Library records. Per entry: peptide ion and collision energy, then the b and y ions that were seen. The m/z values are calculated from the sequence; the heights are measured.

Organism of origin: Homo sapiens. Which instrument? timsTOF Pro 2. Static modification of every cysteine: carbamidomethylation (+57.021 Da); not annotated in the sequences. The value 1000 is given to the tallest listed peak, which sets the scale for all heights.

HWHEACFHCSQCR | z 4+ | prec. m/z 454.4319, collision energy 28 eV
-----
295.63 / 167 b4++
324.15 / 417 b2+
331.15 / 799 b5++
335.15 / 333 y2+
411.16 / 444 b6++
424.17 / 174 y6++
461.20 / 465 b3+
463.21 / 465 y3+
550.24 / 1000 y4+
577.72 / 750 y8++
590.25 / 486 b4+
613.24 / 174 y9++
661.28 / 521 b5+
710.27 / 778 y5+
847.33 / 306 y6+
994.40 / 69 y7+
-----

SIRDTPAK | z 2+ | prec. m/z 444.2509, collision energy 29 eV
-----
218.15 / 42 y2+
315.20 / 151 y3+
357.22 / 86 b3+
416.25 / 44 y4+
472.25 / 328 b4+
531.28 / 81 y5+
573.30 / 1000 b5+
670.35 / 79 b6+
687.38 / 53 y6+
741.39 / 185 b7+
800.46 / 7 y7+
-----

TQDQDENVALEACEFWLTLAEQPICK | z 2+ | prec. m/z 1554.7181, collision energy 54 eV
-----
517.28 / 1000 y4+
588.23 / 982 b5+
645.34 / 411 y5+
774.38 / 464 y6+
845.42 / 232 y7+
1001.42 / 518 b9+
1059.55 / 196 y9+
1243.54 / 804 b11+
1358.71 / 196 y11+
1505.78 / 196 y12+
-----

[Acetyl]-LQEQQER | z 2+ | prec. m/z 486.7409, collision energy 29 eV
-----
284.16 / 503 b2+
304.16 / 255 y2+
413.20 / 376 b3+
432.22 / 289 y3+
560.28 / 1000 y4+
689.32 / 67 y5+
-----

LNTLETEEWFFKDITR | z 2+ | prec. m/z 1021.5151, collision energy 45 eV
-----
276.17 / 333 y2+
329.18 / 619 b3+
389.25 / 464 y3+
442.27 / 1000 b4+
504.28 / 333 y4+
571.31 / 274 b5+
632.37 / 702 y5+
779.44 / 655 y6+
801.40 / 405 b7+
926.51 / 476 y7+
930.44 / 476 b8+
1112.59 / 357 y8+
1116.52 / 131 b9+
1241.63 / 298 y9+
1263.59 / 322 b10+
1370.67 / 310 y10+
1471.72 / 417 y11+
1538.75 / 119 b12+
-----

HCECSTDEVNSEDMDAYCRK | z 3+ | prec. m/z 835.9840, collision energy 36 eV
-----
298.10 / 789 b2+
427.14 / 490 b3+
445.64 / 702 b7++
463.24 / 269 y3+
472.21 / 231 y7++
510.16 / 961 b8++
529.72 / 1000 y8++
559.70 / 442 b9++
587.17 / 346 b4+
594.24 / 673 y9++
616.72 / 433 b10++
626.31 / 231 y4+
637.76 / 356 y10++
660.23 / 106 b11++
674.20 / 317 b5+
697.35 / 240 y5+
775.25 / 106 b6+
782.27 / 481 b13++
808.84 / 586 y13++
812.37 / 385 y6+
890.28 / 96 b7+
1019.32 / 558 b8+
1040.41 / 789 y17++
1058.44 / 481 y8+
1104.93 / 442 y18++
1118.39 / 212 b9+
1180.42 / 202 b19++
1184.94 / 539 y19++
1187.48 / 96 y9+
1232.43 / 106 b10+
1274.51 / 404 y10+
1388.56 / 202 y11+
-----

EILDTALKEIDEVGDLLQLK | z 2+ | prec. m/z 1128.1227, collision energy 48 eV
-----
614.42 / 540 y5+
756.41 / 200 b7+
786.47 / 760 y7+
1013.55 / 560 b9+
1129.61 / 400 y10+
1371.74 / 1000 y12+
1499.83 / 420 y13+
-----

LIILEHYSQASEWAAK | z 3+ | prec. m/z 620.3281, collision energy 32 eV
-----
227.18 / 436 b2+
289.19 / 1000 y3+
475.27 / 470 y4+
549.30 / 111 b9++
570.77 / 436 y10++
604.31 / 385 y5+
639.30 / 350 y11++
691.34 / 188 y6+
703.82 / 393 y12++
719.45 / 461 b6+
760.36 / 521 y13++
762.38 / 308 y7+
816.90 / 436 y14++
873.45 / 444 y15++
890.44 / 410 y8+
969.54 / 128 b8+
977.47 / 111 y9+
1097.60 / 231 b9+
1140.53 / 333 y10+
1277.59 / 376 y11+
1406.63 / 171 y12+
-----